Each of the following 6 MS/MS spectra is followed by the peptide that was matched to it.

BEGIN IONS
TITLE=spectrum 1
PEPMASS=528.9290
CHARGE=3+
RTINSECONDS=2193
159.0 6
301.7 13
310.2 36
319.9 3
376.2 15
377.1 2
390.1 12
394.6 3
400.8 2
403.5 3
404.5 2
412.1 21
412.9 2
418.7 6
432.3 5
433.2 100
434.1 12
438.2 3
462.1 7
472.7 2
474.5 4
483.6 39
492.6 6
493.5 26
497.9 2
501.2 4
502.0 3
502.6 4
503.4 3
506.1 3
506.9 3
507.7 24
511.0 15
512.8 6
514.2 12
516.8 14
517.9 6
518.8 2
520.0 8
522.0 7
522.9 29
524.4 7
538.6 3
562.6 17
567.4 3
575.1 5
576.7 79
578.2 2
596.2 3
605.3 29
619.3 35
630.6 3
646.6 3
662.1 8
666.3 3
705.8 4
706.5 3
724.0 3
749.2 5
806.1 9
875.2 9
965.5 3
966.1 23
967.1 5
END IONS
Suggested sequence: (+229.16)-DTESSGC(+57.02)WGK(+229.16)
Estimated probability: 0.99
Close rivals: none close
Cleavages seen: 7 of 9
Order not shown by the fragments: D1-E3
Explained peaks:
imm. W: 159.0
y3(2+): 310.2
y1: 376.2
y1+i: 377.1
y4(2+): 390.1
b6(2+): 403.5
y5(2+): 418.7
y2: 433.2
y2+i: 434.1
y6(2+): 462.1
b7(2+): 483.6
p-H2O(3+): 522.9
b3: 575.1
b8(2+): 576.7
b9(2+): 605.3
y3: 619.3
b4: 662.1
b5: 749.2
b6: 806.1
b7: 966.1
b7+i: 967.1

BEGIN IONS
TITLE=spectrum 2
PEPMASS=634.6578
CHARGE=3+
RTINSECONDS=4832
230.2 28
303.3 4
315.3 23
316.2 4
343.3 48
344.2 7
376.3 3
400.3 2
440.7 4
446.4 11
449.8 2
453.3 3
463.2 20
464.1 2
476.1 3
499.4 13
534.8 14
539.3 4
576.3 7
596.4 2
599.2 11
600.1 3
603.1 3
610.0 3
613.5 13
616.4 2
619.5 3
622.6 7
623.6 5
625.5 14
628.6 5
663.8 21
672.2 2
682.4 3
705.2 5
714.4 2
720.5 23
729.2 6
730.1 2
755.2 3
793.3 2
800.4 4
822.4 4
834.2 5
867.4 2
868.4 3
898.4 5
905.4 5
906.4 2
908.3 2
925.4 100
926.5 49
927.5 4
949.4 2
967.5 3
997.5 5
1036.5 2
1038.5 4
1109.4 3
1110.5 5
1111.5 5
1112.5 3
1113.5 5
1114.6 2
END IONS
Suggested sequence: (+229.16)-LGPGQSEVAEELC(+57.02)QR
Estimated probability: 0.99
Close rivals: none close
Cleavages seen: 10 of 14
Order not shown by the fragments: P3-Q5, S6-E7, Q14-R15
Explained peaks:
y2: 303.3
a1: 315.3
b1: 343.3
b2: 400.3
b7(2+): 449.8
y7(2+): 453.3
y3: 463.2
y3+i: 464.1
b8(2+): 499.4
b9(2+): 534.8
y4: 576.3
b10(2+): 599.2
b11(2+): 663.8
b5: 682.4
y5: 705.2
b12(2+): 720.5
b13(2+): 800.4
b7: 898.4
y7: 905.4
y7+i: 906.4
b8: 997.5

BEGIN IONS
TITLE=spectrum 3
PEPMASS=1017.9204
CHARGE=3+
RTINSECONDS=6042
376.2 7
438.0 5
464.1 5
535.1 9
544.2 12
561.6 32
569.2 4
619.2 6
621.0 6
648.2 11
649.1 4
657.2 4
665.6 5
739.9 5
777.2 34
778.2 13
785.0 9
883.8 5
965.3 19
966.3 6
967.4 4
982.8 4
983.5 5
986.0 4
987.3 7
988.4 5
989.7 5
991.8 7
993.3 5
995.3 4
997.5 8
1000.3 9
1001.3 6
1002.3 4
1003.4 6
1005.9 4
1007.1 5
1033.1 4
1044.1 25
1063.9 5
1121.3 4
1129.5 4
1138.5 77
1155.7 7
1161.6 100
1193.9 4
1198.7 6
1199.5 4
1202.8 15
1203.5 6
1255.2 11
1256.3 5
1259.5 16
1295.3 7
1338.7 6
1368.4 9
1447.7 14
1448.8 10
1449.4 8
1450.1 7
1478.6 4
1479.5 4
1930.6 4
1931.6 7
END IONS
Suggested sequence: (+229.16)-SFALEPLSTTALILEDRPPNLPAK(+229.16)
Estimated probability: 0.99
Close rivals: none close
Cleavages seen: 13 of 23
Order not shown by the fragments: P6-L7, T9-I13, L14-D16, P18-N20, P22-A23
Explained peaks:
y1: 376.2
b2: 464.1
b3: 535.1
y3: 544.2
y8(2+): 561.6
b4: 648.2
b4+i: 649.1
y4: 657.2
y11(2+): 739.9
b5: 777.2
b5+i: 778.2
y7: 965.3
y7+i: 966.3
b7: 987.3
b7+i: 988.4
y16(2+): 989.7
y17(2+): 1033.1
b17(2+): 1044.1
y19(2+): 1138.5
y20(2+): 1202.8
y21(2+) or b10-NH3: 1259.5
b23(2+): 1338.7
y23(2+): 1368.4
y11: 1478.6
y11+i: 1479.5

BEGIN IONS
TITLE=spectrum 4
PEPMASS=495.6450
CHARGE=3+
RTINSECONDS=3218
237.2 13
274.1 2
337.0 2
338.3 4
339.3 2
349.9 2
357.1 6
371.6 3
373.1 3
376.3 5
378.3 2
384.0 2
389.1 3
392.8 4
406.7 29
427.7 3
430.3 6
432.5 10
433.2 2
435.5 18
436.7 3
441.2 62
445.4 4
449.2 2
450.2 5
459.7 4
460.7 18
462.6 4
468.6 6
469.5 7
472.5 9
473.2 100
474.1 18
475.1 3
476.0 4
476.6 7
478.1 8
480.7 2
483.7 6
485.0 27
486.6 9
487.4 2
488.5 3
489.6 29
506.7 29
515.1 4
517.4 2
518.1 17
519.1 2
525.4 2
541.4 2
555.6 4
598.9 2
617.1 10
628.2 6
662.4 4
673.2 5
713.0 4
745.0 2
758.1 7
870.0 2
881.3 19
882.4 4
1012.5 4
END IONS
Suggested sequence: (+229.16)-GLQANVSIPK(+229.16)
Estimated probability: 0.98
Close rivals: none close
Cleavages seen: 3 of 9
Order not shown by the fragments: G1-V6, S7-I8
Explained peaks:
y2(2+): 237.2
y1: 376.3
b6(2+): 406.7
b7-H2O(2+): 441.2
y2: 473.2
y2+i: 474.1
b8(2+): 506.7
b8: 1012.5

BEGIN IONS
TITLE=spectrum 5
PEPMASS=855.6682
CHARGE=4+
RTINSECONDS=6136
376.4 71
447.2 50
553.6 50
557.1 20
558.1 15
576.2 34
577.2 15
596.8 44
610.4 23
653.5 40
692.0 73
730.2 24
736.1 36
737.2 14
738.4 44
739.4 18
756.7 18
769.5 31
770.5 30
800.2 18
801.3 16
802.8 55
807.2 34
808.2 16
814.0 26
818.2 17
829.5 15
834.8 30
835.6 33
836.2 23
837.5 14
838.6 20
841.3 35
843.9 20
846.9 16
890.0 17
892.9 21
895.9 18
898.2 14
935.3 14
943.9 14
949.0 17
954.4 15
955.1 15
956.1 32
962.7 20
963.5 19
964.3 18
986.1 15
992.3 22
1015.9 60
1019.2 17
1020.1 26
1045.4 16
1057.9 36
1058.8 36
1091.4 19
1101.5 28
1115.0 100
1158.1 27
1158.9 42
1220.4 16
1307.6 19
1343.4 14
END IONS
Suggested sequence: (+229.16)-DLVDQYQQYEDASC(+57.02)GLLSGLQAC(+57.02)EAK(+229.16)
Estimated probability: 0.99
Close rivals: none close
Cleavages seen: 14 of 25
Order not shown by the fragments: D1-V3, D4-Q5, Y6-Q7, Q8-E10, D11-S13, G15-L16, G19-L20, A25-K26
Explained peaks:
y2: 447.2
b3: 557.1
y3: 576.2
y3+i: 577.2
y9(2+): 596.8
y10(2+): 653.5
y4: 736.1
y4+i: 737.2
y12(2+): 738.4
b5: 800.2
y5: 807.2
y5+i: 808.2
y13(2+): 818.2
b13(2+): 892.9
y6: 935.3
y16(2+): 955.1
b15-H2O(2+): 992.3
b16(2+): 1057.9
b7: 1091.4
b17(2+): 1115.0
b18(2+): 1158.1

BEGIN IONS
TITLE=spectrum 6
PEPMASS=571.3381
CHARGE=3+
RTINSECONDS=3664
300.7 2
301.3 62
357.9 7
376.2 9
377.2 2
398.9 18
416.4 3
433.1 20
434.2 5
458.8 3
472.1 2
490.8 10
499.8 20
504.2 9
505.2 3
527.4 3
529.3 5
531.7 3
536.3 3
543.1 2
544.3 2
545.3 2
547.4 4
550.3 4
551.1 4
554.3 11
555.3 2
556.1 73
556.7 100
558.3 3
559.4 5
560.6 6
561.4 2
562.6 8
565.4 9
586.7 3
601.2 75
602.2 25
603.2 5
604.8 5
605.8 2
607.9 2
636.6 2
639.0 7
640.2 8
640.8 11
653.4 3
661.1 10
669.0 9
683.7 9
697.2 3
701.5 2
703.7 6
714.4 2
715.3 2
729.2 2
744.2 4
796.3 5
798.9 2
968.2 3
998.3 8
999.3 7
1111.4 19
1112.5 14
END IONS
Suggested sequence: (+229.16)-LADPAVSDLPAGK(+229.16)
Estimated probability: 0.98
Close rivals: none close
Cleavages seen: 8 of 12
Order not shown by the fragments: L1-D3, P4-A5, S7-D8
Explained peaks:
y4(2+): 301.3
y1: 376.2
y1+i: 377.2
b6(2+): 398.9
y2: 433.1
y2+i: 434.2
y7(2+): 458.8
b8-H2O(2+): 490.8
b8(2+): 499.8
y3: 504.2
y3+i: 505.2
b3: 529.3
b9(2+): 556.7
p-H2O(3+): 565.4
y4: 601.2
y4+i: 602.2
b10(2+): 604.8
y11-H2O(2+) or b11(2+): 640.8
b12(2+): 669.0
b5: 697.2
b6: 796.3
b8: 998.3
b8+i: 999.3
b9: 1111.4
b9+i: 1112.5

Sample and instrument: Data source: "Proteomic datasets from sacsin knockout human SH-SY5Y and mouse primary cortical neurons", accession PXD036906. Taxon: Mus musculus. The study asks how loss of sacsin, the protein mutated in the inherited cerebellar ataxia ARSACS, causes cellular deficits. Sacsin knockout and wild type human SH-SY5Y cells and mouse primary cortical neurons were profiled by proteome, phosphoproteome, kinome and surfaceome analyses. The single run here is a TMT-multiplexed primary neuron proteome search result that combines both genotypes. The protein sample was treated with trypsin for digestion. The fragmentation method was CID. MS2 resolution: low (0.5 m/z tolerance).